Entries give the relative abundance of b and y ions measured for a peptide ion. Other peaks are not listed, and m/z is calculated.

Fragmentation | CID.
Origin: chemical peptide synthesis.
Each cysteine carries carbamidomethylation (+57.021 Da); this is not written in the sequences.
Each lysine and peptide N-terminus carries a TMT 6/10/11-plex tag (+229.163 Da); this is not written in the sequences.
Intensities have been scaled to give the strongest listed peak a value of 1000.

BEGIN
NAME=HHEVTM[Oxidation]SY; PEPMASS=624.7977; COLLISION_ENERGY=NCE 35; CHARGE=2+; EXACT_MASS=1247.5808
mass	abundance	assignment
269.113	80	y2
367.229	400	b1
416.149	140	y3
417.227	340	b5++
441.687	40	y7++
490.745	940	b6++
504.288	300	b2
517.196	300	y4
534.261	760	b7++
616.265	160	y5
633.331	300	b3
732.399	1000	b4
745.307	40	y6
833.447	260	b5
882.366	140	y7
980.482	80	b6
1067.514	20	b7
END

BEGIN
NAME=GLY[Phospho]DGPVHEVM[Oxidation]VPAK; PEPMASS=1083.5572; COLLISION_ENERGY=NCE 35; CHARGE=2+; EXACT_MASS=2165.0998
mass	abundance	assignment
376.276	160	y1
400.276	30	b2
447.313	10	y2
544.366	550	y3
574.771	10	b8++
578.323	10	y8++
639.292	10	b9++
643.434	160	y4
676.384	10	y10++
688.826	20	b10++
704.895	10	y11++
758.332	1000	b4
762.344	20	b11++
790.469	100	y5
811.878	20	b12++
815.354	110	b5
860.404	20	b13++
883.923	20	y13++
889.538	110	y6
895.923	20	b14++
912.407	40	b6
940.465	10	y14++
1011.475	410	b7
1018.580	100	y7
1148.534	80	b8
1155.639	100	y8
1277.577	100	b9
1351.760	20	y10
1376.645	120	b10
1408.782	500	y11
1523.809	70	y12
1622.749	230	b12
1719.802	10	b13
1766.839	50	y13
1790.839	30	b14
1879.923	10	y14
END

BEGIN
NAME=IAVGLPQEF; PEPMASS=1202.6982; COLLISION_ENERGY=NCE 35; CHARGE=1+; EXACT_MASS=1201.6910
mass	abundance	assignment
343.254	40	b1
414.291	160	b2
513.360	220	b3
520.240	120	y4
570.381	490	b4
633.324	10	y5
683.465	1000	b5
780.518	10	b6
789.414	20	y7
860.451	60	y8
908.577	90	b7
1037.619	350	b8
END

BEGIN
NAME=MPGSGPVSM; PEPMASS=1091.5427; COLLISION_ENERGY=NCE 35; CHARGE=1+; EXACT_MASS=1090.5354
mass	abundance	assignment
361.211	60	b1
433.212	20	y4
490.233	10	y5
515.285	20	b3
577.265	10	y6
602.317	70	b4
634.286	10	y7
659.338	80	b5
731.339	1000	y8
855.460	160	b7
942.492	170	b8
END

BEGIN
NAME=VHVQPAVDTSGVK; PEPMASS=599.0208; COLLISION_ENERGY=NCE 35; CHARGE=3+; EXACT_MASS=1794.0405
mass	abundance	assignment
329.239	20	b1
347.216	420	b4++
360.726	20	y5++
376.276	850	y1
395.742	80	b5++
431.261	710	b6++
466.298	120	b2
467.774	30	y7++
475.344	360	y2
480.795	700	b7++
532.366	1000	y3
538.309	730	b8++
551.819	900	y9++
565.366	180	b3
588.832	610	b9++
615.848	40	y10++
619.398	560	y4
632.348	380	b10++
660.859	680	b11++
665.382	40	y11++
693.424	970	b4
710.393	800	b12++
720.445	300	y5
835.472	510	y6
861.514	50	b6
934.541	170	y7
960.583	80	b7
1005.578	20	y8
1075.610	30	b8
1102.631	110	y9
END

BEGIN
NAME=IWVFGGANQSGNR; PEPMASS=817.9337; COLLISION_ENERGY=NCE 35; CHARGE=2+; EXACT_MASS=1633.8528
mass	abundance	assignment
343.254	410	b1
346.183	10	y3
433.215	40	y4
529.334	500	b2
561.274	30	y5
628.402	600	b3
675.317	70	y6
746.354	40	y7
775.470	310	b4
803.375	110	y8
832.492	90	b5
860.397	420	y9
889.513	50	b6
960.550	90	b7
1007.465	860	y10
1074.593	70	b8
1106.534	410	y11
1202.652	70	b9
1289.684	40	b10
1292.613	1000	y12
1346.705	30	b11
1460.748	60	b12
END

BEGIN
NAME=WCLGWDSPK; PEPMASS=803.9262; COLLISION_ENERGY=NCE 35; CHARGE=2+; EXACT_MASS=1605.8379
mass	abundance	assignment
376.276	360	y1
416.250	90	b1
473.328	230	y2
560.361	690	y3
576.280	170	b2
675.387	90	y4
689.364	130	b3
746.386	120	b4
861.467	60	y5
918.488	190	y6
932.465	90	b5
1031.572	90	y7
1047.492	1000	b6
1134.524	130	b7
1191.603	110	y8
1231.577	10	b8
END

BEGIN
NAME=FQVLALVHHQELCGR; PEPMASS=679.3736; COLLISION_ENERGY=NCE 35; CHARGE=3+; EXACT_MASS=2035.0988
mass	abundance	assignment
232.140	33	y2
377.239	131	b1
392.171	82	y3
450.211	558	y7++
505.297	426	b2
518.741	787	y8++
568.275	197	y9++
569.353	574	b8++
604.366	246	b3
624.817	98	y10++
634.298	443	y5
637.882	524	b9++
660.336	131	y11++
701.911	312	b10++
716.878	82	y12++
717.450	213	b4
762.356	771	y6
766.412	475	y13++
788.487	623	b5
822.975	262	b12++
830.441	246	y14++
899.415	1000	y7
901.571	688	b6
902.990	377	b13++
931.501	213	b14++
1000.639	803	b7
1036.474	459	y8
1135.542	82	y9
1137.698	246	b8
1248.627	33	y10
1319.664	16	y11
END

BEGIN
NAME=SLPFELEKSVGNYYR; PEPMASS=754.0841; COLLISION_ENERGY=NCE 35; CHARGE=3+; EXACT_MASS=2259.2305
mass	abundance	assignment
317.202	170	b1
338.182	20	y2
430.286	260	b2
501.246	40	y3
527.339	10	b3
608.338	450	y8++
615.289	40	y4
672.310	130	y5
672.859	120	y9++
674.407	150	b4
701.921	370	b8++
729.401	550	y10++
745.437	190	b9++
771.378	70	y6
793.922	70	y11++
794.971	210	b10++
803.450	270	b5
823.482	60	b11++
858.410	150	y7
867.457	40	y12++
880.503	260	b12++
916.534	1000	b6
962.035	260	b13++
972.525	300	y14++
1043.567	310	b14++
1045.577	250	b7
1215.668	30	y8
1344.711	20	y9
END

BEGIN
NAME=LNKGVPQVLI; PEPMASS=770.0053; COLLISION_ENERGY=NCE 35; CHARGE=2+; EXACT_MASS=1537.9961
mass	abundance	assignment
343.254	20	b1
457.297	10	b2
472.313	90	y4
485.826	250	b5++
534.352	20	b6++
569.366	170	y5
598.382	590	b7++
647.916	1000	b8++
704.458	980	b9++
814.555	30	b3
871.577	50	b4
970.645	650	b5
1082.714	10	y8
1195.756	20	b7
1196.756	40	y9
END

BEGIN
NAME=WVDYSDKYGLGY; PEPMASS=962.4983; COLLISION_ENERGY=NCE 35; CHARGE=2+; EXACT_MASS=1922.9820
mass	abundance	assignment
416.250	210	b1
515.318	140	b2
630.345	1000	b3
676.866	200	b7++
758.398	340	b8++
786.909	440	b9++
793.408	110	b4
843.451	800	b10++
871.961	500	b11++
880.440	140	b5
929.529	870	y6
995.467	800	b6
1044.556	70	y7
1131.588	140	y8
1294.652	750	y9
1352.725	40	b7
1409.679	170	y10
1508.747	140	y11
END

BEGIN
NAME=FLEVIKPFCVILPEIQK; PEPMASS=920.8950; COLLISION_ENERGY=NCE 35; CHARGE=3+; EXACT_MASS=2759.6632
mass	abundance	assignment
376.276	60	y1
377.239	50	b1
422.260	30	y5++
490.323	60	b2
504.334	80	y2
594.891	480	b6++
617.418	130	y3
619.365	140	b3
716.952	100	b8++
718.434	110	b4
746.461	40	y4
786.955	10	y11++
796.967	330	b9++
831.518	130	b5
843.514	1000	y5
846.502	340	b10++
903.044	440	b11++
956.598	270	y6
959.586	740	b12++
965.584	140	y12++
1022.126	100	y13++
1069.682	170	y7
1071.660	120	y14++
1072.633	110	b14++
1129.175	50	b15++
1136.181	60	y15++
1168.750	60	y8
1188.776	110	b6
1192.723	160	y16++
1328.781	50	y9
1475.849	20	y10
1572.902	160	y11
1691.996	10	b10
1805.080	10	b11
1918.164	20	b12
END